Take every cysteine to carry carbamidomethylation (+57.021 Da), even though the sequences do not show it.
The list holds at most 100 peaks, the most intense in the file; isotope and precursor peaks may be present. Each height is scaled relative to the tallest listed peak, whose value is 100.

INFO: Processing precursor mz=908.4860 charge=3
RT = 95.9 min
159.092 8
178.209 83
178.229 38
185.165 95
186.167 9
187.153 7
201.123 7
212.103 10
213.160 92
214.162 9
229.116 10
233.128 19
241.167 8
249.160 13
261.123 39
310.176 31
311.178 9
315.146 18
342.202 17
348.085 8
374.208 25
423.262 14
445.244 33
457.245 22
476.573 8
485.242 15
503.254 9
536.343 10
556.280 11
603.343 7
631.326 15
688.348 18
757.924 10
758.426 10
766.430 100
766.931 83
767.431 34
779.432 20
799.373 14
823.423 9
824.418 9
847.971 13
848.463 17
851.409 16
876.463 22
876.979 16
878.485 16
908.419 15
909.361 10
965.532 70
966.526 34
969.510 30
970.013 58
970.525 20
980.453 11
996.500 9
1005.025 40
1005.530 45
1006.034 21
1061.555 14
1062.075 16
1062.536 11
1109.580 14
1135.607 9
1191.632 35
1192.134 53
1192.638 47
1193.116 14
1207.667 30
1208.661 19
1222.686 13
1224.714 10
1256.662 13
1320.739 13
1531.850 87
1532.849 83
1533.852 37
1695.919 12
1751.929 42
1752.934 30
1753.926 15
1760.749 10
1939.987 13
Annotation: 310.176 y(2) +YK, 423.262 y(3) +I, 536.343 y(4) +L, 779.432 y(6) +NE, 878.485 y(7) +V, 965.532 y(8) +S, 1207.667 y(9) +K[+114.0429], 1320.739 y(10) +L, 1531.850 y(12) +PN, 766.430 y(12) 2+, 847.971 y(13) 2+ +Y, 1751.929 y(14) +G, 876.463 y(14) 2+, 969.510 y(15) 2+ +W, 1005.025 y(16) 2+ +A, 1061.555 y(17) 2+ +I, 1191.632 y(19) 2+ +PY, 213.160 b(2) +IV, 342.202 b(3) +E, 757.924 y(12)-NH3 2+, 996.500 y(16)-NH3 2+, 185.165 a(2), 212.103 internal PN, 233.128 internal PY-CO, 261.123 internal PY, 315.146 internal AWG, 374.208 internal PYI, 445.244 internal PYIA, 631.326 internal PYIAW, 688.348 internal PYIAWG, 159.092 W immonium, 186.167 a(2) iso1, 214.162 b(2) iso1, 311.178 y(2) iso1, 758.426 y(12)-NH3 2+ iso1, 766.931 y(12) 2+ iso1, 767.431 y(12) 2+ iso2, 970.013 y(15) 2+ iso1, 1005.530 y(16) 2+ iso1, 1006.034 y(16) 2+ iso2, 1192.134 y(19) 2+ iso1, 1192.638 y(19) 2+ iso2, 1208.661 y(9) iso1, 1532.849 y(12) iso1, 1533.852 y(12) iso2, 1752.934 y(14) iso1, 1753.926 y(14) iso2
Putative peptide: IVEPYIAWGYPNLK[+114.0429]SVNELIYK, 99%
Mods: a diglycine remnant of ubiquitin on K14
Precursor mass error: -0.3 ppm
Intensity explained: 74%
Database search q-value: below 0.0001
Protein: Large ribosomal subunit protein uL30 (RPL7, P18124)
Residues whose order the peaks leave open: I1-V2, P4-Y5, P11-N12, N17-E18, Y21-K22

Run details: Source species: Homo sapiens. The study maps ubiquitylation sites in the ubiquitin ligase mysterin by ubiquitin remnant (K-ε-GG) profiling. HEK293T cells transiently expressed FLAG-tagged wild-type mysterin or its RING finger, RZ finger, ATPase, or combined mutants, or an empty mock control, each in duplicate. Experimental condition: strain: HEK293T; material: cells; genotype: mysterin RZ finger mutant (H4509A) overexpression; extract: K-ε-GG ubiquitin remnant peptide enrichment. Digestion of the proteins employed trypsin. Instrument used: Orbitrap Fusion Lumos. Fragmentation used: HCD.